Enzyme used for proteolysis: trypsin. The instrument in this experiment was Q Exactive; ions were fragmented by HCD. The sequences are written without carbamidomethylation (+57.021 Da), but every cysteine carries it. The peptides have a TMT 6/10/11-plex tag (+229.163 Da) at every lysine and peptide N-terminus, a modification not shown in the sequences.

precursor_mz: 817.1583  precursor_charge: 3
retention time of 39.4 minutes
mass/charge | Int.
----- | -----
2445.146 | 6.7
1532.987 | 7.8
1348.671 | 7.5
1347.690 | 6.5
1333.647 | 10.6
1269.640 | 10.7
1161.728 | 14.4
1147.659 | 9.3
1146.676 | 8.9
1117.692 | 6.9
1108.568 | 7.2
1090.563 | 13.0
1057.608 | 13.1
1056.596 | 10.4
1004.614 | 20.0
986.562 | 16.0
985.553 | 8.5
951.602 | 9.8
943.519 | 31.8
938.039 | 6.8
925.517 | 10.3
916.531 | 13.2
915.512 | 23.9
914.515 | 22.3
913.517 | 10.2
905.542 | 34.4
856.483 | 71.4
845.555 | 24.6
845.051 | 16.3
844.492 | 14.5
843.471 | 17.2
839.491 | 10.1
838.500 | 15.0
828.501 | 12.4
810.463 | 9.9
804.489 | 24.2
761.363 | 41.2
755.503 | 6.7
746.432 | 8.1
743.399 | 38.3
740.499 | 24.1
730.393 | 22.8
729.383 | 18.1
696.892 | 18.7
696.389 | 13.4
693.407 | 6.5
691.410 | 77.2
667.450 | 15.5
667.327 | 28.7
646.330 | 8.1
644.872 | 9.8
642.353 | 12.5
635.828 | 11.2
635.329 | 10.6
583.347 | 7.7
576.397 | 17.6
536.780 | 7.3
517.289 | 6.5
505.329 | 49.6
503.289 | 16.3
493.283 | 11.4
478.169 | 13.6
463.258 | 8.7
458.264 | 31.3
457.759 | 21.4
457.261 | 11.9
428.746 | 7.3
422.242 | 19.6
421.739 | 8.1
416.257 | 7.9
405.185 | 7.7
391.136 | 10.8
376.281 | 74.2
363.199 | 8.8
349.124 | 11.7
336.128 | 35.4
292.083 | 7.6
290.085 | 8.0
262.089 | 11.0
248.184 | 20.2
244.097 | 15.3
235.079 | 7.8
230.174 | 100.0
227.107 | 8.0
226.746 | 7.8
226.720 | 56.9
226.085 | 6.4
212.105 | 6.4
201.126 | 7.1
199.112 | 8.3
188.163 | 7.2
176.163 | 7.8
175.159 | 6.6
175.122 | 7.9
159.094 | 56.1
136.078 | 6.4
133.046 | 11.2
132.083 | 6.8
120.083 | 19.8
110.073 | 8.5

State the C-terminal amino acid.
K (lysine).

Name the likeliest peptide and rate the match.
SAEEN[+0.9840]GLKPILFDSLK (99%)

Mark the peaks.
230.174 → cleaved tag
376.281 → y1
761.363 → b5
845.555 → y11^2 M+1
120.083 → immonium F
576.397 → y3
845.051 → y11^2
838.500 → y5
1161.728 → y8
839.491 → y5 M+1
644.872 → b8^2
646.330 → b4
693.407 → b9^2
517.289 → b3

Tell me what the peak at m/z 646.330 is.
It is b4 at m/z 646.330: the first 4 residues (SAEE), charge 1+.

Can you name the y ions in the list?
y1, y3, y5, y8 and y11.